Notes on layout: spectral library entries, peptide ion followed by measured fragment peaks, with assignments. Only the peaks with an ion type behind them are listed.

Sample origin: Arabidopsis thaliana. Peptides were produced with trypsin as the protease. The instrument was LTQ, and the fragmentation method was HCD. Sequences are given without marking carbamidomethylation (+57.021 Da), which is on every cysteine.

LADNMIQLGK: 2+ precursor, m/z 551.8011
> {101.071, 177} = Imm-Q
> {129.102, 763} = y1-H2O
> {130.086, 427} = y1-NH3
> {147.113, 904} = y1
> {157.133, 817} = a2
> {185.128, 538} = b2
> {187.107, 1000} = y2-NH3
> {204.134, 438} = y2
> {317.218, 252} = y3
> {445.276, 223} = y4
> {558.360, 225} = y5
> {918.470, 395} = y8
Match confidence: confident

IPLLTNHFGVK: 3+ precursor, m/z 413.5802
> {110.071, 182} = Imm-H
> {120.081, 1000} = Imm-F
> {129.102, 193} = y1-H2O
> {130.086, 155} = y1-NH3
> {147.112, 236} = y1
> {183.149, 408} = a2
> {211.144, 267} = b2
> {450.267, 78} = y4
> {458.252, 280} = y8++
> {802.416, 143} = y7
> {915.503, 99} = y8
Match confidence: confident

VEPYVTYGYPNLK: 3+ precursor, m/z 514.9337
> {102.055, 49} = Imm-E
> {129.102, 181} = y1-H2O
> {130.086, 84} = y1-NH3
> {136.075, 1000} = Imm-Y
> {147.113, 215} = y1
> {201.123, 228} = a2
> {229.117, 132} = b2
> {260.196, 130} = y2
> {325.188, 82} = int PNL
> {360.192, 124} = int PYV
> {461.239, 70} = a4
> {471.291, 425} = y4
> {489.232, 47} = b4
> {634.357, 62} = y5
> {691.376, 212} = y6
> {854.440, 86} = y7
Match confidence: confident

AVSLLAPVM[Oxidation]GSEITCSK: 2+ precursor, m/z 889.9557
> {129.102, 85} = y1-H2O
> {143.117, 148} = a2
> {147.112, 82} = y1
> {169.133, 161} = int PV-CO
> {171.113, 198} = b2
> {173.128, 132} = int SL-CO
> {185.129, 105} = int LA
> {197.128, 119} = int PV
> {201.123, 196} = int SL
> {227.175, 80} = int LL
> {234.143, 80} = y2
> {240.134, 323} = b3-H2O
> {258.144, 354} = b3
> {268.165, 200} = int APV
> {282.181, 93} = int LAP
> {296.195, 111} = int SLL-H2O
> {314.206, 285} = int SLL
> {353.217, 542} = b4-H2O
> {371.228, 356} = b4
> {385.243, 359} = int SLLA
> {394.175, 94} = y3
> {466.301, 100} = b5-H2O
> {484.312, 222} = b5
> {495.221, 193} = y4
> {537.340, 118} = b6-H2O
> {555.349, 131} = b6
> {608.307, 99} = y5
> {612.782, 405} = y11++
> {617.256, 74} = int PVM[Oxidation]GSE
> {648.300, 219} = y12++
> {881.402, 176} = y8
> {1028.434, 137} = y9
> {1160.558, 552} = y11-CH4SO
> {1224.557, 1000} = y11
> {1231.598, 186} = y12-CH4SO
> {1295.594, 380} = y12
> {1408.681, 97} = y13
Match confidence: confident